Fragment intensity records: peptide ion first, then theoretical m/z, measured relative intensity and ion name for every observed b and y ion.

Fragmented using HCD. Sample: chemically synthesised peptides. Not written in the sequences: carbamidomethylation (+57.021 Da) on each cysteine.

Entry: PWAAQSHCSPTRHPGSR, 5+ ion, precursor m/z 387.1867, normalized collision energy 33
mz[175.119]=56 "y(1)"
mz[208.616]=100 "y(4)++"
mz[284.139]=33 "b(2)"
mz[319.172]=67 "y(3)"
mz[355.176]=16 "b(3)"
mz[416.225]=52 "y(4)"
mz[426.214]=18 "b(4)"
mz[431.207]=33 "y(11)+++"
mz[454.246]=30 "y(8)++"
mz[460.218]=17 "y(12)+++"
mz[460.547]=15 "b(12)+++"
mz[497.762]=33 "y(9)++"
mz[526.583]=22 "y(14)+++"
mz[550.262]=22 "y(15)+++"
mz[553.284]=18 "y(5)"
mz[577.778]=84 "y(10)++"
mz[646.307]=21 "y(11)++"
mz[689.823]=66 "y(12)++"
mz[690.317]=42 "b(12)++"

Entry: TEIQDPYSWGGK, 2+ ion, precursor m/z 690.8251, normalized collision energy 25
mz[147.113]=3 "y(1)"
mz[204.134]=3 "y(2)"
mz[231.098]=100 "b(2)"
mz[261.156]=14 "y(3)"
mz[344.182]=28 "b(3)"
mz[397.695]=1 "y(7)++"
mz[447.235]=10 "y(4)"
mz[455.209]=1 "y(8)++"
mz[472.240]=11 "b(4)"
mz[519.238]=7 "y(9)++"
mz[534.267]=9 "y(5)"
mz[575.780]=34 "y(10)++"
mz[587.267]=18 "b(5)"
mz[640.301]=2 "y(11)++"
mz[697.330]=3 "y(6)"
mz[794.383]=77 "y(7)"
mz[847.383]=2 "b(7)"
mz[909.410]=75 "y(8)"
mz[934.415]=2 "b(8)"
mz[1037.469]=55 "y(9)"
mz[1120.495]=3 "b(9)"
mz[1150.553]=40 "y(10)"
mz[1234.537]=1 "b(11)"
mz[1279.595]=1 "y(11)"

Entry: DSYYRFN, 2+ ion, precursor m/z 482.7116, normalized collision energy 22
mz[133.061]=10 "y(1)"
mz[203.066]=32 "b(2)"
mz[280.129]=8 "y(2)"
mz[300.150]=1 "y(4)++"
mz[343.151]=1 "b(5)++"
mz[366.130]=6 "b(3)"
mz[381.682]=52 "y(5)++"
mz[416.685]=2 "b(6)++"
mz[425.198]=6 "y(6)++"
mz[436.230]=25 "y(3)"
mz[529.193]=1 "b(4)"
mz[599.294]=100 "y(4)"
mz[685.294]=6 "b(5)"
mz[762.357]=65 "y(5)"
mz[832.362]=7 "b(6)"
mz[849.389]=2 "y(6)"

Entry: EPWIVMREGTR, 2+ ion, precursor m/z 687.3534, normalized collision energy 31
mz[175.119]=10 "y(1)"
mz[227.103]=1 "b(2)"
mz[276.167]=1 "y(2)"
mz[333.188]=9 "y(3)"
mz[413.182]=2 "b(3)"
mz[462.231]=3 "y(4)"
mz[481.266]=3 "y(8)++"
mz[526.266]=1 "b(4)"
mz[574.306]=4 "y(9)++"
mz[622.832]=100 "y(10)++"
mz[625.334]=1 "b(5)"
mz[749.372]=1 "y(6)"
mz[848.441]=3 "y(7)"
mz[912.476]=2 "b(7)"
mz[961.525]=2 "y(8)"
mz[1041.519]=3 "b(8)"
mz[1147.604]=1 "y(9)"
mz[1199.588]=3 "b(10)"

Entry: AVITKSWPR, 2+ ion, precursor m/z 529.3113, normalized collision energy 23
mz[171.113]=25 "b(2)"
mz[175.119]=8 "y(1)"
mz[272.172]=10 "y(2)"
mz[284.197]=15 "b(3)"
mz[337.193]=6 "y(5)++"
mz[385.245]=13 "b(4)"
mz[387.716]=18 "y(6)++"
mz[444.259]=100 "y(7)++"
mz[458.251]=11 "y(3)"
mz[493.793]=7 "y(8)++"
mz[545.283]=42 "y(4)"
mz[673.378]=26 "y(5)"
mz[774.426]=65 "y(6)"
mz[887.510]=31 "y(7)"

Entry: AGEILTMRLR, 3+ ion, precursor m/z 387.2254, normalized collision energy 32
mz[129.066]=27 "b(2)"
mz[175.119]=46 "y(1)"
mz[258.108]=9 "b(3)"
mz[288.203]=7 "y(2)"
mz[338.700]=24 "y(5)++"
mz[395.242]=52 "y(6)++"
mz[444.304]=3 "y(3)"
mz[451.784]=61 "y(7)++"
mz[516.305]=42 "y(8)++"
mz[544.816]=100 "y(9)++"
mz[575.345]=2 "y(4)"
mz[676.392]=12 "y(5)"
mz[789.476]=8 "y(6)"